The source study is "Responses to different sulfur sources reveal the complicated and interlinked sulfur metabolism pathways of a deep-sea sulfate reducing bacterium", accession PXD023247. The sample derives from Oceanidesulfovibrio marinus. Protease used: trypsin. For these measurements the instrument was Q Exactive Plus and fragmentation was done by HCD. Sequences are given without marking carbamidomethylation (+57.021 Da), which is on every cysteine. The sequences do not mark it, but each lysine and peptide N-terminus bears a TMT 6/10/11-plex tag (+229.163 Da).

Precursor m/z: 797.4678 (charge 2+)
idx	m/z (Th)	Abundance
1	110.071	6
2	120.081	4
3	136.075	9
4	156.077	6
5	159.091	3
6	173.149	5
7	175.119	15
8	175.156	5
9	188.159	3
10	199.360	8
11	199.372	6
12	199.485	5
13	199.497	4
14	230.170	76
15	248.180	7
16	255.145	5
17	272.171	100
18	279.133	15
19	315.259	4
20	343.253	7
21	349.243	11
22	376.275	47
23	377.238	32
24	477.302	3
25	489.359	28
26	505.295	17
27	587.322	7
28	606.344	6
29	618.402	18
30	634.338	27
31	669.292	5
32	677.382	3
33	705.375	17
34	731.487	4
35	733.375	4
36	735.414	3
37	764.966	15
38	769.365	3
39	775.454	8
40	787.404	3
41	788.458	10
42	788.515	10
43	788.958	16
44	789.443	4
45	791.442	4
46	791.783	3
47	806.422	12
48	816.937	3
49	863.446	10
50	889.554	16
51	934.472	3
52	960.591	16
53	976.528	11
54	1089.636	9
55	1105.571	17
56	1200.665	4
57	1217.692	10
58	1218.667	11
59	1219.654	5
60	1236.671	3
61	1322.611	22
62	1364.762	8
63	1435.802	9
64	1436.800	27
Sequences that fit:
#1 FQEATGIELK (99%)
Theoretical neutral mass: 1592.9180 Da
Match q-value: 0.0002
Residues the ladder does not order: none
Matched peaks: 120.081 [Imm-F], 230.170 [whole tag], 349.243 [a1], 376.275 [y1], 377.238 [b1], 477.302 [a2], 489.359 [y2], 505.295 [b2], 606.344 [a3], 618.402 [y3], 634.338 [b3], 677.382 [a4], 705.375 [b4], 731.487 [y4], 788.458 [parent-H2O^2], 788.958 [parent-NH3^2], 806.422 [b5], 863.446 [b6], 889.554 [y6], 960.591 [y7], 976.528 [b7], 1089.636 [y8], 1105.571 [b8], 1217.692 [y9]